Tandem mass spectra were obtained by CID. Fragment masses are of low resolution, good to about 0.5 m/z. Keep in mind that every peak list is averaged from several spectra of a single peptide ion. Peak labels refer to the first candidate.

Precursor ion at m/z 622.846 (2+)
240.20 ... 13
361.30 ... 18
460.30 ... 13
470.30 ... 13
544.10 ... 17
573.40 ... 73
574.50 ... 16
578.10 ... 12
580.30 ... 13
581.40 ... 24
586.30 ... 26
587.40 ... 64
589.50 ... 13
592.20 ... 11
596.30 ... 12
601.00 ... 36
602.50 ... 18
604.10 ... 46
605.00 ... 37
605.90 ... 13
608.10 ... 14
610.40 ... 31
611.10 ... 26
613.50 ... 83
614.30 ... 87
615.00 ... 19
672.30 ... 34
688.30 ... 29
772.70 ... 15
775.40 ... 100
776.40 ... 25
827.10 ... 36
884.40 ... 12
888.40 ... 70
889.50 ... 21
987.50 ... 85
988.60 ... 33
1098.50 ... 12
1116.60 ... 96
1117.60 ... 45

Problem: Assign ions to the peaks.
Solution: b(2)-H2O (240.20); y(3) (361.30); y(4) (460.30); b(4) (470.30); y(5) (573.40); y(5) isotope (574.50); parent-H2O++ (614.30); b(6) (672.30); y(6) (688.30); y(7) (775.40); y(7) isotope (776.40); b(8) (884.40); y(8) (888.40); y(8) isotope (889.50); y(9) (987.50); y(9) isotope (988.60); y(10)-H2O (1098.50); y(10) (1116.60); y(10) isotope (1117.60)

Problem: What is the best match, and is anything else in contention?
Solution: KEVISDLVGER
Posterior probability: 99%

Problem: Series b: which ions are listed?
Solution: b4, b6 and b8.

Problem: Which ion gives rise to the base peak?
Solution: That's y(7) at m/z 775.40, in other words the last 7 residues (SDLVGER), charge 1+.